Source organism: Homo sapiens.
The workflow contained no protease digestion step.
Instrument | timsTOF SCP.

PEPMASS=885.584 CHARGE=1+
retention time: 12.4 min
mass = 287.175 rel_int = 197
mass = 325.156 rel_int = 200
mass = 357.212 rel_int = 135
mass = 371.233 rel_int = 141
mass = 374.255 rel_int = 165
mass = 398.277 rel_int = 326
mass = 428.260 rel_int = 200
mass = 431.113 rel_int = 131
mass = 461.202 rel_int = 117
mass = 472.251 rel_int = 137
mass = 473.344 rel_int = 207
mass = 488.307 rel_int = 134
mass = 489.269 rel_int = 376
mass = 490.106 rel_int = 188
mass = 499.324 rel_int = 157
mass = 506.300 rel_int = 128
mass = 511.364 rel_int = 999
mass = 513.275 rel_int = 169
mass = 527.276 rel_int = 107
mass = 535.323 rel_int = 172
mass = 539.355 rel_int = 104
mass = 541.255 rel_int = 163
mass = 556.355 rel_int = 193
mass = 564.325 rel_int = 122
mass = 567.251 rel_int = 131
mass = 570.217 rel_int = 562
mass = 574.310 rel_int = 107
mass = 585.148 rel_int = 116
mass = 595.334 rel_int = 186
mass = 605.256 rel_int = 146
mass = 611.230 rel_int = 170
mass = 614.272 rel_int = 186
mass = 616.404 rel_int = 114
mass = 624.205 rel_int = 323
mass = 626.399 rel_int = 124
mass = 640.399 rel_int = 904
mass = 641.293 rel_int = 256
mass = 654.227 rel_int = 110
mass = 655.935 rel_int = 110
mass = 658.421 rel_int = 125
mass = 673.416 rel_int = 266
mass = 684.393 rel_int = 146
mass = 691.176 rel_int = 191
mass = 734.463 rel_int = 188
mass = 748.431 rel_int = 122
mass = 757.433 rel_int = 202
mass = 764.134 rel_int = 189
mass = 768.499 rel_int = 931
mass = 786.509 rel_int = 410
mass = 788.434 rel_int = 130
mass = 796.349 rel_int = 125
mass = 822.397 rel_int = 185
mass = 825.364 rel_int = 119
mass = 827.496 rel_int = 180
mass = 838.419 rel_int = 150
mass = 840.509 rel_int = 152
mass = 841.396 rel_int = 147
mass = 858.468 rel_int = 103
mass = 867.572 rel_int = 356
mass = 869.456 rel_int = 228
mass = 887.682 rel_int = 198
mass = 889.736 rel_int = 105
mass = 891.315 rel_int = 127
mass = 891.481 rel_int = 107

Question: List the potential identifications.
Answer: {"VLGKIEKV": "very strong"}

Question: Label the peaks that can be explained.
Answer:
| m/z | ion |
|---|---|
| 357.212 | y3-H2O |
| 371.233 | int. KIE |
| 398.277 | b4 |
| 488.307 | y4 |
| 499.324 | int. KIEK |
| 511.364 | b5 |
| 616.404 | y5 |
| 640.399 | b6 |
| 673.416 | y6 |
| 768.499 | b7 |
| 786.509 | y7 |
| 867.572 | precursor-H2O |

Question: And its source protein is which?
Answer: Lipopolysaccharide-responsive and beige-like anchor protein (LRBA, P50851), residues 137 to 144.